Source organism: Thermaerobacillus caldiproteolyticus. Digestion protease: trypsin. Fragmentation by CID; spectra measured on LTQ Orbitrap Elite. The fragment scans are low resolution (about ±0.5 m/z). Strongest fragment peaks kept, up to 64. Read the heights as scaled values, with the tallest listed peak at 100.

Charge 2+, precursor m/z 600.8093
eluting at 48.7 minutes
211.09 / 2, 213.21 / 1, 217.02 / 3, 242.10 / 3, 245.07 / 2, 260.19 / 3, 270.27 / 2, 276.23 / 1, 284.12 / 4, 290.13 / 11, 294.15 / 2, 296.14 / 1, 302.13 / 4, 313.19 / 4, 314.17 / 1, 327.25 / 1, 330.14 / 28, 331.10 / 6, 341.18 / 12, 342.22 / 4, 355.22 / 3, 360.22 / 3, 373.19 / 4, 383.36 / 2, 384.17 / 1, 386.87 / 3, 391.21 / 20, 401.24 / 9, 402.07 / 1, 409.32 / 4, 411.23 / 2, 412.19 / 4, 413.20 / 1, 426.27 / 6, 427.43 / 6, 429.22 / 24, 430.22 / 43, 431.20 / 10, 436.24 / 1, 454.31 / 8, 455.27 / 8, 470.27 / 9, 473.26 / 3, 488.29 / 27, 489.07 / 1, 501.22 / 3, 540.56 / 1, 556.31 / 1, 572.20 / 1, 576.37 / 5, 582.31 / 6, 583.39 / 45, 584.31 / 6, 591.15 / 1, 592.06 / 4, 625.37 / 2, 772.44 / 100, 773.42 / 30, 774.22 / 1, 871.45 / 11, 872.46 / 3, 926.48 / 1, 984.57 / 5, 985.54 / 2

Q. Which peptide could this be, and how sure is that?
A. TDIVPVGEDQK [99%]

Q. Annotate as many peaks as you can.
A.
m/z 772.44: y7
m/z 773.42: y7 isotope
m/z 330.14: b3
m/z 429.22: b4
m/z 871.45: y8
m/z 401.24: a4
m/z 576.37: y5
m/z 984.57: y9
m/z 302.13: a3
m/z 412.19: b4-NH3
m/z 373.19: y3-NH3
m/z 872.46: y8 isotope
m/z 217.02: b2
m/z 501.22: y4-H2O
m/z 386.87: y7^2
m/z 411.23: b4-H2O
m/z 625.37: b6
m/z 985.54: y9 isotope
m/z 926.48: b9
m/z 413.20: b4-NH3 isotope

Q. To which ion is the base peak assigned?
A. m/z 772.44: y7, the last 7 residues (PVGEDQK), charge 1+.